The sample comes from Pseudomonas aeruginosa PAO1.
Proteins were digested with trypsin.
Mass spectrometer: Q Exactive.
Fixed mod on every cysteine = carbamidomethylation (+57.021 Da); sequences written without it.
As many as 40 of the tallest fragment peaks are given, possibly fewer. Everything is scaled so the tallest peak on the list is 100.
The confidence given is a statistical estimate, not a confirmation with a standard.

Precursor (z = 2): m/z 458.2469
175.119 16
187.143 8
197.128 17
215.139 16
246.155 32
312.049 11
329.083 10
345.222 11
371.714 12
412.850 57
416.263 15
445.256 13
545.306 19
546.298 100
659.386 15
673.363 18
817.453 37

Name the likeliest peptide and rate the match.
EIQEAVAR (confidence 99%)

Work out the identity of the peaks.
y1	175.119
y2	246.155
y3	345.222
y4	416.263
y5	545.306
y6	673.363
a2	215.139
Probable co-eluting peptide: VGTLTAQAR/2 at m/z 458.76, with y4 445.256, y5 546.298, y6 659.386, y8 817.453